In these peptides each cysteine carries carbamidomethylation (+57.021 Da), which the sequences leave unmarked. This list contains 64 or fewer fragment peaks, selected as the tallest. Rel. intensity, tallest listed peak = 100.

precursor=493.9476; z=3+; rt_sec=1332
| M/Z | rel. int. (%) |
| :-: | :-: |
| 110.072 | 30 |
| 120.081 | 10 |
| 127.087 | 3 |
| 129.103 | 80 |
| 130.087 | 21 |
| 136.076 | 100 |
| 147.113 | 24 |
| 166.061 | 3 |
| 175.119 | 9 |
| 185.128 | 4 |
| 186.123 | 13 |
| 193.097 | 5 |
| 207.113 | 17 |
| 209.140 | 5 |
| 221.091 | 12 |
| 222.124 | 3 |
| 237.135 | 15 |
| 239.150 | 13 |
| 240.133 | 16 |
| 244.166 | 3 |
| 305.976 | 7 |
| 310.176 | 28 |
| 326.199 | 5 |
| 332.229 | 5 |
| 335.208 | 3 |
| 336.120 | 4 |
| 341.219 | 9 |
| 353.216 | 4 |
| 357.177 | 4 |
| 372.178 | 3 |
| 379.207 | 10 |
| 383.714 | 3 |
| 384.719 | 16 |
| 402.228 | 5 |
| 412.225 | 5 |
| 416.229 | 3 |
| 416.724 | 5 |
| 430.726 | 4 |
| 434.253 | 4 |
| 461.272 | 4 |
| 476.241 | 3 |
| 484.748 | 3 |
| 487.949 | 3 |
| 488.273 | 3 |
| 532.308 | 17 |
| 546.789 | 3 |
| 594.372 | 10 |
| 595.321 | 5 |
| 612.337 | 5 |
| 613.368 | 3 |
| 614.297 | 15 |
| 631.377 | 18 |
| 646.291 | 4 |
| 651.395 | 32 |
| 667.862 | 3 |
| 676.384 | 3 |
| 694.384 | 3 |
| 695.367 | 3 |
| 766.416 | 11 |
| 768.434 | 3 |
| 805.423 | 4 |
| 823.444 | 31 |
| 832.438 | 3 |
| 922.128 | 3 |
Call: QKLQDVHVAEGKK, probability 99%
Mods: none; Elemental formula: C64H110N20O20; Intensity explained: 44%; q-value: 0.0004; Protein match: Myosin light chain kinase, smooth muscle (MYLK, Q15746); Observed mass: 1478.821 Da; Residues whose order the peaks leave open: L3-D5, G11-K12
Fragment ions: 110.072 (imm H), 120.081 (b2-H2O++), 129.103 (y1-H2O), 130.087 (y1-NH3), 147.113 (y1), 239.150 (b2-H2O), 240.133 (b2-NH3), 332.229 (y3), 353.216 (b3-NH3), 357.177 (internal LQD), 384.719 (y7++), 416.229 (b7-H2O++), 416.724 (b7-NH3++), 434.253 (y8++), 461.272 (y4), 487.949 (precursor-H2O+++), 488.273 (precursor-NH3+++), 532.308 (y5), 546.789 (y10-H2O++), 595.321 (b5-H2O), 612.337 (y11++), 613.368 (y6-H2O), 631.377 (y6), 676.384 (y12++), 694.384 (b6-H2O), 695.367 (b6-NH3), 768.434 (y7), 832.438 (b7-NH3)
Probable second peptide in the scan: YGDGPRPPK/2 at m/z 493.76, with 221.091 (b2), 244.166 (y2), 336.120 (b3), 341.219 (y3), 594.372 (y5), 646.291 (b6), 651.395 (y6), 766.416 (y7), 823.444 (y8)

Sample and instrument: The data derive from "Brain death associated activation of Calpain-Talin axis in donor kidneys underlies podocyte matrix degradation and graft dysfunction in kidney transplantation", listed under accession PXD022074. Sample origin: Homo sapiens. The sample: run type: fraction series; material: kidney cortex biopsy, pooled; fraction: gel slice 06. The proteins were cleaved with trypsin. Instrument = Q Exactive HF.